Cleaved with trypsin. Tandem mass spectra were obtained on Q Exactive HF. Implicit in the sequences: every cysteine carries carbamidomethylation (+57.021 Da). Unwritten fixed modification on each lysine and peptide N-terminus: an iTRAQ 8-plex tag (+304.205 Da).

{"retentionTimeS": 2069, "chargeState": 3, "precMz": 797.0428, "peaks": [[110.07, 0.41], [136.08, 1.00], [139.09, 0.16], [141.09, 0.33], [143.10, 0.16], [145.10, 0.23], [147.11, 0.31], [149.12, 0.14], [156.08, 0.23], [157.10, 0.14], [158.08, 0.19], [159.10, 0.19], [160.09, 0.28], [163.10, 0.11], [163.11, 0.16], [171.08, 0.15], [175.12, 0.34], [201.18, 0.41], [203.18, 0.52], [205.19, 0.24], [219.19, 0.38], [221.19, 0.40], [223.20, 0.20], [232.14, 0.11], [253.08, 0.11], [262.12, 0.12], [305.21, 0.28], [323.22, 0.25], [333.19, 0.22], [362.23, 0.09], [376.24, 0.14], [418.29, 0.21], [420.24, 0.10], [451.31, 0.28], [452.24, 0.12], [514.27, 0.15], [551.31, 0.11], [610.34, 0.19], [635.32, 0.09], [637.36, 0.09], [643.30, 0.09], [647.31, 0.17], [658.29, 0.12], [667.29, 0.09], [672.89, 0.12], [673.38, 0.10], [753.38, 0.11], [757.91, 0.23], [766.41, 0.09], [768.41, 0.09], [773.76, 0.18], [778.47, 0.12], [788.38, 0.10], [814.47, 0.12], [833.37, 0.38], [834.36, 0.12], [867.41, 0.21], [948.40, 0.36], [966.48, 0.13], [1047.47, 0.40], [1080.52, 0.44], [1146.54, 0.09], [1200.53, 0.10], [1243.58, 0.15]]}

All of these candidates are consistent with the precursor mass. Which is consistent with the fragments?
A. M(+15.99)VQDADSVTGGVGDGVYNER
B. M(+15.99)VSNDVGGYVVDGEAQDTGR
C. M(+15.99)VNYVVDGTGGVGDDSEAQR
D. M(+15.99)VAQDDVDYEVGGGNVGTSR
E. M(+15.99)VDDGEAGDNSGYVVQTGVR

(B)
Matches among the b and y ions: 3 for A, 14 for B, 3 for C, 3 for D and 3 for E.

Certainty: near certain, 99%
Annotated peaks: 175.12 = y1 | 232.14 = y2 | 333.19 = y3 | 647.31 = y6 | 833.37 = y8 | 948.40 = y9 | 1047.47 = y10 | 1146.54 = y11 | 452.24 = b1 | 551.31 = b2 | 867.41 = b5 | 966.48 = b6 | 1080.52 = b8 | 1243.58 = b9 | 610.34 = a3 | 136.08 = immonium Y